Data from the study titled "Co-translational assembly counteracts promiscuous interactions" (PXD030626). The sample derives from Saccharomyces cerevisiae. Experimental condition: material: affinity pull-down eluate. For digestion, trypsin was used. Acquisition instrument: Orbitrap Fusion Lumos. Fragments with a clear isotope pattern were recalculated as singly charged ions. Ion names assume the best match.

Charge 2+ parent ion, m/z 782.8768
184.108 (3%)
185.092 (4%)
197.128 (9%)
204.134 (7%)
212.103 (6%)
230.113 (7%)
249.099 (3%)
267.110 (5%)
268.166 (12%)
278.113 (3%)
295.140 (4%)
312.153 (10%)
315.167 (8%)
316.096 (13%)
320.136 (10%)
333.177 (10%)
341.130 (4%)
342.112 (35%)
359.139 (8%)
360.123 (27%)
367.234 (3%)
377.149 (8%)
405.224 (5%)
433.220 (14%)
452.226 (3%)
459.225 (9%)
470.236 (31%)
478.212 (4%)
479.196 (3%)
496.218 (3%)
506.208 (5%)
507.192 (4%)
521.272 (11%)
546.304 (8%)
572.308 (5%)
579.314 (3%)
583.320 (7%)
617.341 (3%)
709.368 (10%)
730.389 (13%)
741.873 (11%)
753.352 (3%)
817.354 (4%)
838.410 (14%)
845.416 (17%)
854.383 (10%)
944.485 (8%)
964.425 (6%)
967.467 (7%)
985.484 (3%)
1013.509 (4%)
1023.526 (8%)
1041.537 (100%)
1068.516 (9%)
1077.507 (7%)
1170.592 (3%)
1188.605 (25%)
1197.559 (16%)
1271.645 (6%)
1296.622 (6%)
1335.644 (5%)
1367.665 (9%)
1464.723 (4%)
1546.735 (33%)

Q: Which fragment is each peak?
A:
* 204.134 = y2 +GK
* 333.177 = y3 +E
* 470.236 = y4 +H
* 583.320 = y5 +I
* 730.389 = y6 +F
* 845.416 = y7 +D
* 944.485 = y8 +V
* 1041.537 = y9 +P
* 521.272 = y9²⁺
* 1188.605 = y10 +F
* 1335.644 = y11 +M(+15.99)
* 230.113 = b2 +QT
* 377.149 = b3 +M(+15.99)
* 315.167 = y3-H2O
* 452.226 = y4-H2O
* 1023.526 = y9-H2O
* 1170.592 = y10-H2O
* 1271.645 = y11-CH4SO
* 212.103 = b2-H2O
* 359.139 = b3-H2O
* 360.123 = b3-NH3
* 506.208 = b4-H2O
* 507.192 = b4-NH3
* 817.354 = b7-H2O
* 964.425 = b8-H2O
* 1077.507 = b9-H2O
* 197.128 = PV internal
* 249.099 = HE-H2O internal
* 267.110 = HE internal
* 312.153 = PVD internal
* 459.225 = FPVD internal
* 572.308 = PVDFI internal
* 709.368 = PVDFIH internal

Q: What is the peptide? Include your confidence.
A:
  QTM(+15.99)FPVDFIHEGK (prob. 0.99)

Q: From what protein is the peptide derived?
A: Acetyl-CoA carboxylase (ACC1, Q00955), residues 616 to 628.

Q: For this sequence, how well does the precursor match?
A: Using the theoretical m/z of 782.8769, one obtains an error of -0.1 ppm.